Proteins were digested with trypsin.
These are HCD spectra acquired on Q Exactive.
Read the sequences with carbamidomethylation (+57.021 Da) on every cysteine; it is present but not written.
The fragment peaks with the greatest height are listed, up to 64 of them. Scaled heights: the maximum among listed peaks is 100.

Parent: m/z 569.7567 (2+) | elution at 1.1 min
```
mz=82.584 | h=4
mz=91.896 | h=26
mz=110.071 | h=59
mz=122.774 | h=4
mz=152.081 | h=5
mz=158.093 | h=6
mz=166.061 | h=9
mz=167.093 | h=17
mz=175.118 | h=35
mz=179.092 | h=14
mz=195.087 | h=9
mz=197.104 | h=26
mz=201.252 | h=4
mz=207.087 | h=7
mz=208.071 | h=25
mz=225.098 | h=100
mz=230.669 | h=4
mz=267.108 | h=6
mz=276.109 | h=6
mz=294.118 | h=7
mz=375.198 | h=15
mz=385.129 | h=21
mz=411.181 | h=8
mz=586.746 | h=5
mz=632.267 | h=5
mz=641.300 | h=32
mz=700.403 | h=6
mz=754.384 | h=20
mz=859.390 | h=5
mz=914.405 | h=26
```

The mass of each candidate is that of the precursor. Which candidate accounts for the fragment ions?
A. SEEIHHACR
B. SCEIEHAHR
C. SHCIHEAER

SHCIHEAER, choice C. Compare the matched b and y ions: 1 for A, 1 for B and 7 for C.

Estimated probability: 0.99
Fragment assignments:
| m/z | ion |
|---|---|
| 110.071 | Imm-H |
| 158.093 | y1-NH3 |
| 175.118 | y1 |
| 197.104 | a2 |
| 207.087 | b2-H2O |
| 225.098 | b2 |
| 267.108 | int HE |
| 375.198 | y3 |
| 385.129 | b3 |
| 411.181 | int HCI |
| 641.300 | y5 |
| 754.384 | y6 |
| 914.405 | y7 |